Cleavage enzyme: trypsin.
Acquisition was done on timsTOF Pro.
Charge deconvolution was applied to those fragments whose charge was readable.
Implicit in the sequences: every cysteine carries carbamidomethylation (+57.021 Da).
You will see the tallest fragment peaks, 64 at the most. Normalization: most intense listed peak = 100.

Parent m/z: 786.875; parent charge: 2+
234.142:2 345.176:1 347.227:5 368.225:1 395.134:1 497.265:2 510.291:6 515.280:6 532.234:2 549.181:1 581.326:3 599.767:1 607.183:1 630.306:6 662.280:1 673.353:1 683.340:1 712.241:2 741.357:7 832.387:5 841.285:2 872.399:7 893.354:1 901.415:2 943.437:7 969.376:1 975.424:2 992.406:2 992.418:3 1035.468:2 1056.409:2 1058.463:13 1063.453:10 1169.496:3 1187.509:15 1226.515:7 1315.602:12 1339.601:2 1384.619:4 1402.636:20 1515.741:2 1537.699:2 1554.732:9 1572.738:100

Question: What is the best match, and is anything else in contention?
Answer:
1) GLSKEDAMCAYISK, secure, 99%

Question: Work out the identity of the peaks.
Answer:
234.14: y2
345.18: int SKE
347.23: y3
368.23: b4-H2O
497.27: b5-H2O
510.29: y4
515.28: b5
532.23: b10++
581.33: y5
630.31: b6
683.34: b7-H2O
741.36: y6
832.39: b8
872.40: y7
943.44: y8
992.42: b9
1058.46: y9
1063.45: b10
1169.50: y10-H2O
1187.51: y10
1226.52: b11
1315.60: y11
1339.60: b12
1384.62: y12-H2O
1402.64: y12
1572.74: parent

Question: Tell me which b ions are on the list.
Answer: b5, b6, b8, b9, b10, b11 and b12.

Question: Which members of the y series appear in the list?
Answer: y2, y3, y4, y5, y6, y7, y8, y9, y10, y11 and y12.

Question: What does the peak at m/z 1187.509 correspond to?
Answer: m/z 1187.509 is due to y10, that is, the last 10 residues (EDAMCAYISK), charge 1+.